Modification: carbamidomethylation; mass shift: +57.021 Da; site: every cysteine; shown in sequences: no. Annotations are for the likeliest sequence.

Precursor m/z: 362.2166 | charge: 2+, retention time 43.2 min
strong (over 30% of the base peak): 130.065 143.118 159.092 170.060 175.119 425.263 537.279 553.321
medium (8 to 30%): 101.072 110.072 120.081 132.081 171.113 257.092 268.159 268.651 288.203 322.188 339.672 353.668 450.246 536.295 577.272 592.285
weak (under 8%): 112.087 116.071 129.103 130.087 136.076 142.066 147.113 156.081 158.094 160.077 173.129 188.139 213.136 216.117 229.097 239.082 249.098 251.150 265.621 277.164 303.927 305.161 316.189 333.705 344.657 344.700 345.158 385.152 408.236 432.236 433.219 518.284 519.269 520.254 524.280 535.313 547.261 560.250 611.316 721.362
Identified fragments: y(1) at 175.119, y(2) at 288.203, y(3) at 425.263, y(5) at 553.321, y(5)²⁺ at 277.164, y(6)²⁺ at 333.705, b(2) at 171.113, y(1)-NH3 at 158.094, y(3)-NH3 at 408.236, y(5)-NH3 at 536.295, y(5)-NH3²⁺ at 268.651, a(2) at 143.118, int. AHI at 322.188, immonium H at 110.072, immonium R-NH3 at 112.087
Peptide: GLGAHIR
P(correct): 0.70
Alternative assignments: none found
Measured neutral mass: 722.419 Da

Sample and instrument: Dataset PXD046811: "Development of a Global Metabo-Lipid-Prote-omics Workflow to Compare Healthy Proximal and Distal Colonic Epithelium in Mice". The sample derives from Mus musculus. The sample: genotype: wild type; health: healthy. Proteins were subjected to digestion with trypsin. The mass spectrometer used was Q Exactive HF-X, with HCD as the fragmentation method.